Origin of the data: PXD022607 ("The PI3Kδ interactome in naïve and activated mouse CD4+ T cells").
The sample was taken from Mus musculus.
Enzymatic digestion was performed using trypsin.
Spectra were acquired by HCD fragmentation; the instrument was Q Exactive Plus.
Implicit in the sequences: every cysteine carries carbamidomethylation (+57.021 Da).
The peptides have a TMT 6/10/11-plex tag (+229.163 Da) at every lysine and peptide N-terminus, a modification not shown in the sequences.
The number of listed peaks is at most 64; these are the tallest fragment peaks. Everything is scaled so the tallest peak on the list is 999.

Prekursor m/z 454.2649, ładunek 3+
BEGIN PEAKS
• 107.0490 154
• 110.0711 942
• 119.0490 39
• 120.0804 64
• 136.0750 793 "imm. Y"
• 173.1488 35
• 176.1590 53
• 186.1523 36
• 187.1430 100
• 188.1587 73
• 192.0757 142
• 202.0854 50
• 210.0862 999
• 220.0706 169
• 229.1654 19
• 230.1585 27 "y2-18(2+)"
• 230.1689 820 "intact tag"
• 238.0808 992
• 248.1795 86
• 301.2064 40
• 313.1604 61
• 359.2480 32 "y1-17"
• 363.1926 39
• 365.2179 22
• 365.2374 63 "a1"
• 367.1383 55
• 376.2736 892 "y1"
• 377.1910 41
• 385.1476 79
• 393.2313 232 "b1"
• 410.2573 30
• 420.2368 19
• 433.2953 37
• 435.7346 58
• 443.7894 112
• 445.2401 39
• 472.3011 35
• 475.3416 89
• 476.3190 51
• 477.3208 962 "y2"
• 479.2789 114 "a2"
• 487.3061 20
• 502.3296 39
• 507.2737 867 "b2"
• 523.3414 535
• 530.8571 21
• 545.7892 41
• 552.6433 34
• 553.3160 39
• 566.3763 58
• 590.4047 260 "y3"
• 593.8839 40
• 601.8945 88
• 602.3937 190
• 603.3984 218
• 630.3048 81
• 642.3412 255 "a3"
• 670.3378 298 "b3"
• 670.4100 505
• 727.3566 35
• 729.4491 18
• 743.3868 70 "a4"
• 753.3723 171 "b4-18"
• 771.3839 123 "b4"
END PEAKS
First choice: YNYTITK
Match confidence: very high
Theoretical neutral mass: 1359.7804 Da
Precursor error: -5.5 ppm
Share of listed intensity explained: 47%
Backbone bonds with an ion: 6 of 6
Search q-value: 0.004
Neutral mass: 1359.773 Da